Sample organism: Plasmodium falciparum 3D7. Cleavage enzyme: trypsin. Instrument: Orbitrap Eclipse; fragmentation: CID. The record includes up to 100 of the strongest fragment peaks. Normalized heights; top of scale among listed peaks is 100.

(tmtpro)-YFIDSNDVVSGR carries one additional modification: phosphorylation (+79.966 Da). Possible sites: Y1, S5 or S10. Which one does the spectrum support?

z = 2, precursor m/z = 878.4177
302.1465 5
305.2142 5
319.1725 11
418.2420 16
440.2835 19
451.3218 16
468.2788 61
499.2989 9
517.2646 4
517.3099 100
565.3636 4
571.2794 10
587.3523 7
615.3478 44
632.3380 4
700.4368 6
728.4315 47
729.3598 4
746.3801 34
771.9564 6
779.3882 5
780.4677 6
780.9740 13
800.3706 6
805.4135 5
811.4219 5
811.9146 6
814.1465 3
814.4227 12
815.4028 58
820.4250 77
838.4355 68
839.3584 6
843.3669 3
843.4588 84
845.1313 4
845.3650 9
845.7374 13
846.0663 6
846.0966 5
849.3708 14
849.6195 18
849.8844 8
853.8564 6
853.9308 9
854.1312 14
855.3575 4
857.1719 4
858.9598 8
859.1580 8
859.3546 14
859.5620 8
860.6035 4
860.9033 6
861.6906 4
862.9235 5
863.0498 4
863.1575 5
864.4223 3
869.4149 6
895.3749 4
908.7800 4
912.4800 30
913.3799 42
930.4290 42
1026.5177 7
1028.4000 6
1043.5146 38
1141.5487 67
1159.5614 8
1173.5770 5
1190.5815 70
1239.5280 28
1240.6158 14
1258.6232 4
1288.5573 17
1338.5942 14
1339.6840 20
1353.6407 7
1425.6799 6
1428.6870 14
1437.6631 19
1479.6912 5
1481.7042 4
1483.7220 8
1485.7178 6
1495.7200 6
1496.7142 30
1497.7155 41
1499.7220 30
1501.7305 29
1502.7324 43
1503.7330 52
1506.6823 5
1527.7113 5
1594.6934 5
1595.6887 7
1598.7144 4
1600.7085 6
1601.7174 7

The modification is on S5: (tmtpro)-YFIDS(ph)NDVVSGR. Take b1 at 468.2788, b3 at 728.4315 and b4 at 843.4588: this evidence fits S5 and not Y1. y5 at 517.3099, y7 at 746.3801 and b7 at 1239.5280 can be matched with the modification on S5, but not with it on S10.

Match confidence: firm, 99%
What each peak is:
302.1465 → y3-17
305.2142 → intact tag
319.1725 → y3
418.2420 → y4
440.2835 → a1
468.2788 → b1
499.2989 → y5-18
517.3099 → y5
587.3523 → a2
615.3478 → b2
632.3380 → y6
700.4368 → a3
728.4315 → b3
729.3598 → y7-17
746.3801 → y7
815.4028 → y8-98
843.4588 → b4
869.4149 → prec-18^2
895.3749 → y8-18
912.4800 → b5-98
913.3799 → y8
930.4290 → y9-98
1026.5177 → b6-98
1028.4000 → y9
1043.5146 → y10-98
1141.5487 → b7-98
1190.5815 → y11-98
1239.5280 → b7
1240.6158 → b8-98
1288.5573 → y11
1338.5942 → b8
1339.6840 → b9-98
1437.6631 → b9
1506.6823 → b10-18